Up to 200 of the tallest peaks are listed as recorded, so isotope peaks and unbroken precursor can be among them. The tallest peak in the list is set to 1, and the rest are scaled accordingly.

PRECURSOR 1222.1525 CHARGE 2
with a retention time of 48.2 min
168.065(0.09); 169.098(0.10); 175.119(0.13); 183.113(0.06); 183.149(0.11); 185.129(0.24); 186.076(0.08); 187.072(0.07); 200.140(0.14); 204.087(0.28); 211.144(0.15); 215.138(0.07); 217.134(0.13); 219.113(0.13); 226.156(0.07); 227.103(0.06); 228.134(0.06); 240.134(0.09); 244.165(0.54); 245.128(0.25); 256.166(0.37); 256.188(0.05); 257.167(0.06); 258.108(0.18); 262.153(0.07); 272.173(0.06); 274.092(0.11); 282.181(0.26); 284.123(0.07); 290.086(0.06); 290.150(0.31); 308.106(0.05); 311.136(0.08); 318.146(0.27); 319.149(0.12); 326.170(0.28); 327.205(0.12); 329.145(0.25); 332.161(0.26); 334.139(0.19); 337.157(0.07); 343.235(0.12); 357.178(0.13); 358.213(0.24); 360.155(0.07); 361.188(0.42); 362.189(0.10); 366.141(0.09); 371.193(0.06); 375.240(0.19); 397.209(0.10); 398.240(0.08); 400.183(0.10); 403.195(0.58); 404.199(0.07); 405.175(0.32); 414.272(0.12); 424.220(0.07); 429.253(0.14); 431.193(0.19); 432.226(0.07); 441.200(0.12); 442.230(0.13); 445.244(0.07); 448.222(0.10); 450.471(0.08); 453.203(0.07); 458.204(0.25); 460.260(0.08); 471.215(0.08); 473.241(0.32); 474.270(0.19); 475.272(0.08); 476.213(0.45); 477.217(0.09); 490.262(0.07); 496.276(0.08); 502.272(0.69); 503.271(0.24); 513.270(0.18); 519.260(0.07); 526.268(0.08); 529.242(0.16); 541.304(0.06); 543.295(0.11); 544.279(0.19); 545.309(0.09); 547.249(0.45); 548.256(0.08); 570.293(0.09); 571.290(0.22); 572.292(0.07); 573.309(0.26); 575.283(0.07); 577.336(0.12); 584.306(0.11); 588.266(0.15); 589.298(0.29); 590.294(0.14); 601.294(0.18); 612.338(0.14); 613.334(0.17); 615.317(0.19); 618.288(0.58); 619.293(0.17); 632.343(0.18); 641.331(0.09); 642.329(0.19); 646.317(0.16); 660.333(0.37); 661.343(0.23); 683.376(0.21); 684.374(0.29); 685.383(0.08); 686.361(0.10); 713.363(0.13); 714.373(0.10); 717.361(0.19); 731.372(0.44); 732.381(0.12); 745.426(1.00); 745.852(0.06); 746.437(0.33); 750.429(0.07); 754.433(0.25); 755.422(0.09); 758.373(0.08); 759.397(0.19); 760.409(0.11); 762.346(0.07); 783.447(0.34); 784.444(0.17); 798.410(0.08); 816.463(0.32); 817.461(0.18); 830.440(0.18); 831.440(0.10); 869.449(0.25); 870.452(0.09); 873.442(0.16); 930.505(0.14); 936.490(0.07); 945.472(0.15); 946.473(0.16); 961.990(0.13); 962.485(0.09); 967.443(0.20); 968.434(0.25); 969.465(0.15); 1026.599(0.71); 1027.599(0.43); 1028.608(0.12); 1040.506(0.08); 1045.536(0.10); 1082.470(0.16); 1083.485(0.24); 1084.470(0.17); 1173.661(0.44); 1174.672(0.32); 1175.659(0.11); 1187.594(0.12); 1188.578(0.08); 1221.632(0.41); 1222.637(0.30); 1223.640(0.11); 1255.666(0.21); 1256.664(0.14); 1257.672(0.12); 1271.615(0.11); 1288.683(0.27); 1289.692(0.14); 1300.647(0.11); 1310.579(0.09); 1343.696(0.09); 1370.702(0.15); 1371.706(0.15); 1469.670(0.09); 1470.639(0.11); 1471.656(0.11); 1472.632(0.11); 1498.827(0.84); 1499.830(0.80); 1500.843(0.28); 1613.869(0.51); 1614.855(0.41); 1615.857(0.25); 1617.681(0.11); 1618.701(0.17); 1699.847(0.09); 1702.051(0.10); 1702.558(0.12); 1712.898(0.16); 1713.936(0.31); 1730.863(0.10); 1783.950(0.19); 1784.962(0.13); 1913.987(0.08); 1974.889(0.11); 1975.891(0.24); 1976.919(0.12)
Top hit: IAAFADAAVDPIDFPIAPAYAVPK
Match probability: 99%
Elemental formula: C117H175N25O32
Calculated monoisotopic mass: 2442.2835 Da
Mass error: +2.8 ppm
Explained intensity: 44%
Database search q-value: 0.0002
Protein: Acetyl-CoA acetyltransferase, mitochondrial (ACAT1, A0A4X1UYA3)
Order taken from the database: I1-A2, F4-A5, P11-I12, P15-I16, P18-A19, P23-K24
Peak labels:
m/z 244.165: y2
m/z 343.235: y3
m/z 414.272: y4
m/z 577.336: y5
m/z 745.426: y7
m/z 816.463: y8
m/z 1026.599: y10
m/z 1173.661: y11
m/z 1288.683: y12
m/z 1498.827: y14
m/z 1613.869: y15
m/z 1783.950: y17
m/z 185.129: b2
m/z 256.166: b3
m/z 474.270: b5
m/z 589.298: b6
m/z 660.333: b7
m/z 731.372: b8
m/z 830.440: b9
m/z 945.472: b10
m/z 226.156: y2-H2O
m/z 571.290: b6-H2O
m/z 642.329: b7-H2O
m/z 713.363: b8-H2O
m/z 632.343: a7
m/z 240.134: internal APA
m/z 258.108: internal ADA
m/z 282.181: internal PIA
m/z 290.150: internal AAF
m/z 326.170: internal DPI
m/z 329.145: internal ADAA
m/z 332.161: internal PAY
m/z 334.139: internal FAD
m/z 357.178: internal DAAV
m/z 358.213: internal FPI
m/z 360.155: internal DFP
m/z 361.188: internal AAFA
m/z 403.195: internal APAY
m/z 405.175: internal AFAD
m/z 429.253: internal FPIA
m/z 441.200: internal DPID
m/z 473.241: internal PIDF
m/z 570.293: internal PIDFP
m/z 613.334: internal PIAPAY
m/z 683.376: internal PIDFPI
m/z 257.167: b3 isotope
m/z 362.189: internal AAFA isotope
m/z 404.199: internal APAY isotope
m/z 475.272: b5 isotope
m/z 572.292: b6-H2O isotope
m/z 732.381: b8 isotope
m/z 817.461: y8 isotope
m/z 831.440: b9 isotope
m/z 946.473: b10 isotope
m/z 1027.599: y10 isotope
m/z 1028.608: y10 2nd isotope
m/z 1174.672: y11 isotope
m/z 1289.692: y12 isotope
m/z 1499.830: y14 isotope
m/z 1500.843: y14 2nd isotope
m/z 1784.962: y17 isotope

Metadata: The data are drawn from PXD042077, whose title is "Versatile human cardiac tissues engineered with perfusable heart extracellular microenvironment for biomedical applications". The specimen is from Sus scrofa domesticus. Decellularized porcine heart extracellular matrix (HEM) hydrogel, used as a scaffold for engineered human cardiac tissues, was profiled by bottom-up proteomics. The design tests reproducibility across production batches from one donor (A#1–A#3) and across different donor hearts (A, B, C). Sample details: material: decellularized heart extracellular matrix hydrogel. Proteolysis: trypsin. The spectra come from Q Exactive HF, and fragmentation was by HCD.